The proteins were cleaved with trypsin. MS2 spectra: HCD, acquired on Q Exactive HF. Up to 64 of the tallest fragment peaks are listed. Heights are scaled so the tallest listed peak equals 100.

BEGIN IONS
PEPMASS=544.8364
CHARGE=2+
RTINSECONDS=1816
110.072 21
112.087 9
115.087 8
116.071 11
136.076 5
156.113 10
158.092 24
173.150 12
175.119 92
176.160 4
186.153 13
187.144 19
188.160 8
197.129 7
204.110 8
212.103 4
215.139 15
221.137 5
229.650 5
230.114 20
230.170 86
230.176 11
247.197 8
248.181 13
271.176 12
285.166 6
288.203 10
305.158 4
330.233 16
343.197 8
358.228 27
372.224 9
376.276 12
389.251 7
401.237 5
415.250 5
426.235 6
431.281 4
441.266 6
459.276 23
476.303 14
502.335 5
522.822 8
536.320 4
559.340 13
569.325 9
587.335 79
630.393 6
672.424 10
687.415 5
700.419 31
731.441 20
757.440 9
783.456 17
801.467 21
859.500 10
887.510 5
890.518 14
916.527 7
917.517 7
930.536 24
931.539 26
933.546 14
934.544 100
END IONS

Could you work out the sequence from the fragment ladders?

Given a precursor m/z of 544.8364 and a charge of 2+, the neutral mass equals 1087.658 Da.

Here is the y series, read from the C-terminus and starting from water plus a proton (19.018):
y1 175.119: +156.101 = R
y2 288.203: +113.084 = L/I
y3 389.251: +101.048 = T
y4 502.335: +113.084 = L/I
y5 630.393: +128.058 = Q
y6 731.441: +101.048 = T
What remains between the final y ion and the whole peptide (MH+)? 357.22 = Q with the terminal +229.16

b ions: N-terminus first, starting mass one proton (1.007):
b1 358.228: +357.221 = Q with the terminal +229.16
b2 459.276: +101.048 = T
b3 587.335: +128.059 = Q
b4 700.419: +113.084 = L/I
b5 801.467: +101.048 = T
Gap from the last b ion to MH+ - H2O: 269.19 = possibly L/I + R

For the matched peptide, (+229.16)-QTQITLR, the calculated mass is 1087.655 Da. Note that the steps do not separate L from I.

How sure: high
Explained peaks: y1 at 175.12, cleaved tag at 230.17, b3 at 587.34, b4 at 700.42, b1 at 358.23, y1-NH3 at 158.09, b2 at 459.28, b5 at 801.47, y6 at 731.44, int TQ at 230.11, int IT-CO at 187.14, b5-H2O at 783.46, a1 at 330.23, int IT at 215.14, a3 at 559.34, y2-NH3 at 271.18, a4 at 672.42, y2 at 288.20, y3-NH3 at 372.22, b3-H2O at 569.33, imm(R-NH3) at 112.09, int TQI at 343.20, y3 at 389.25, int IT-H2O at 197.13, y5 at 630.39, b2-H2O at 441.27, y4 at 502.34, precursor-NH3++ at 536.32, int TQ-H2O at 212.10, a2 at 431.28